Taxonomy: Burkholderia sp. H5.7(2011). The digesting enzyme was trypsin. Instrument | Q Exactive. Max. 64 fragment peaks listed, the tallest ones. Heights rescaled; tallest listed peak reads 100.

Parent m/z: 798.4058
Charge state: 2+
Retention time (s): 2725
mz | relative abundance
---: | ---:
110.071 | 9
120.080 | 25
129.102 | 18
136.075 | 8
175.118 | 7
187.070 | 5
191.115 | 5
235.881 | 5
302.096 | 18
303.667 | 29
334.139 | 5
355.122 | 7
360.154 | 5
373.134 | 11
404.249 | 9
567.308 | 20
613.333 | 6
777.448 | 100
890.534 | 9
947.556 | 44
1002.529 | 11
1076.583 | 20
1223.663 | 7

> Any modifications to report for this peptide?
Nope.

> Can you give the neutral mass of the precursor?
With 1.00728 as the proton mass, (m/z − 1.00728) × 2 = 1594.797 Da.

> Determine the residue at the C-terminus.
K (lysine).

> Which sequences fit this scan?
- AGEDFEGIPIYASVK - 0.99

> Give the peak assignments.
120.080 [imm F]; 129.102 [y1-H2O]; 136.075 [imm Y]; 187.070 [internal-GE]; 302.096 [internal-GED]; 334.139 [internal-FEG]; 355.122 [b4-H2O]; 373.134 [b4]; 404.249 [y4]; 567.308 [y5]; 777.448 [y7]; 890.534 [y8]; 947.556 [y9]; 1223.663 [y11]

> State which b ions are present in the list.
b4.

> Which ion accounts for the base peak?
That's y7 at m/z 777.448, in other words the last 7 residues (PIYASVK), charge 1+.

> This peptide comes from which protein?
Succinate--CoA ligase [ADP-forming] subunit alpha (sucD, A0A0J6AA95, Burkholderia cepacia), residues 47 to 61 (shared; other genes: 2).